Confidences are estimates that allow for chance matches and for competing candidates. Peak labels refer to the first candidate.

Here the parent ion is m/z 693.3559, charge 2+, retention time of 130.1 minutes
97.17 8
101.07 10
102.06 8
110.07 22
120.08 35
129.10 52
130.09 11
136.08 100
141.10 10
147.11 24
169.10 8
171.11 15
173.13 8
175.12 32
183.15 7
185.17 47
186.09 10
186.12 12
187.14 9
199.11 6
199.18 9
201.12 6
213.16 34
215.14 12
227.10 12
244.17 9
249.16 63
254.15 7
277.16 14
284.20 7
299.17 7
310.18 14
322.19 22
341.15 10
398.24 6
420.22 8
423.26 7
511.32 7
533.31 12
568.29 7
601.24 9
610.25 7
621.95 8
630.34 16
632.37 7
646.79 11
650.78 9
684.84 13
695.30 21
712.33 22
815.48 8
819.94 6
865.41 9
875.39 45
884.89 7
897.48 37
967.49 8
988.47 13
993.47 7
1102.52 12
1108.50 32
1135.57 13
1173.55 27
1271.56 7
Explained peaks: y(1) at 175.12, y(2) at 322.19, y(6) at 712.33, y(7) at 875.39, y(8) at 988.47, y(9) at 1102.52, y(10) at 1173.55, b(2) at 213.16, b(3) at 284.20, b(4) at 398.24, b(5) at 511.32, y(6)-NH3 at 695.30, a(2) at 185.17, p-NH3^2 at 684.84, int. VA at 171.11, int. AN at 186.09, int. LY-CO at 249.16, int. LY at 277.16, int. ANL at 299.17, immonium F at 120.08, immonium Y at 136.08
Peptide matches:
#1 LVANLYSTSDFR (99%)
Molecular formula: C62H96N16O20; Calculated monoisotopic mass: 1384.6987 Da; Precursor mass error: -1.0 ppm; Protein match: Nucleolar protein 14 homolog (l(3)07882, Q9VEJ2); Location: 549-560; Protein's organism: Drosophila melanogaster
Probably mixed in: TM(+15.99)HGHDHNVSSVAFVPAGDYVLSASR (4+, m/z 693.33): y(4) at 420.22, y(5) at 533.31, y(6) at 632.37, y(9) at 967.49, y(11) at 1135.57

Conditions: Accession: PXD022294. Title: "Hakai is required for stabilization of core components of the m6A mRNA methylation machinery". The sample originates from Drosophila melanogaster. Experimental condition: strain: S2R+; material: cells; genotype: control knockdown (lacZ dsRNA). Enzyme: trypsin. The fragmentation method was HCD, and the measurements were made on Q Exactive Plus.